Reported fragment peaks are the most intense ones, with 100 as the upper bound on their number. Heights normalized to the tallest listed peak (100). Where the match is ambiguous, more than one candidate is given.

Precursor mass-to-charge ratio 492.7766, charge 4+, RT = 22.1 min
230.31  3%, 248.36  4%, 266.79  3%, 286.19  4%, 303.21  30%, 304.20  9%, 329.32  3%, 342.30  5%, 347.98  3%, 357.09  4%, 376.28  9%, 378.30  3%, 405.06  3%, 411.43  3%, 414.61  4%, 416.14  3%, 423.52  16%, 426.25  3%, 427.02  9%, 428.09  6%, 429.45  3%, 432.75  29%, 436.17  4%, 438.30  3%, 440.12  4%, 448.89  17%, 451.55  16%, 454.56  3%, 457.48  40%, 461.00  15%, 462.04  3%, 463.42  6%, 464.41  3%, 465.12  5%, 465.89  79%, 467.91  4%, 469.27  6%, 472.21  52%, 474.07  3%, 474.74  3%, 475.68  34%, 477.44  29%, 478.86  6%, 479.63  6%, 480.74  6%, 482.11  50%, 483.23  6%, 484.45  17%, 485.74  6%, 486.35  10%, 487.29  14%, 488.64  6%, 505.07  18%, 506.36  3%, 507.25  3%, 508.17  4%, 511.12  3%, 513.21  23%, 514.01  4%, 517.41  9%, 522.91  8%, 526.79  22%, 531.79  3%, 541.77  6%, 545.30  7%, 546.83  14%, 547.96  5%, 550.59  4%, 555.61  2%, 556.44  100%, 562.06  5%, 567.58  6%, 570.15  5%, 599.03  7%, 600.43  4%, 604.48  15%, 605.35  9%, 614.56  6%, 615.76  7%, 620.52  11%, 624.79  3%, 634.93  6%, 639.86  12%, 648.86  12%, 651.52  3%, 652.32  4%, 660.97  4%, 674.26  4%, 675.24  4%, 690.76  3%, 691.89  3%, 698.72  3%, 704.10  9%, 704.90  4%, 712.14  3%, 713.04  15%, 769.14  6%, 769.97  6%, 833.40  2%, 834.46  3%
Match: [+229.1629]-RLSQRPTPEELEQR (prob. 85%); else none of these (prob. 15%)
Chemical formula: C80[13C]4H143N26[15N]O27
Precursor mass error: +1.1 ppm
Intensity explained: 21%
Bond coverage: 5 of 13
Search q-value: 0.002
From protein: Phosphatase and actin regulator 4 (PHACTR4, Q8IZ21)
Location: 588-601
Order not shown by the fragments: R1-P6, T7-E9, Q13-R14
Labelled peaks: y2 303.21, b10^3 475.68, b6^2 484.45, b11^3 513.21, y4 545.30, b12^3 556.44, y5 674.26

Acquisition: organism=Homo sapiens. Sample conditions: run type: fraction series; material: hiPSC-derived pancreatic endocrine cells and adult pancreatic islets (mixed in TMT pool); extract: basic pH reversed-phase peptide fraction. Protease: trypsin. Acquisition: CID on Orbitrap Fusion. Fragment tolerance: 0.5 m/z.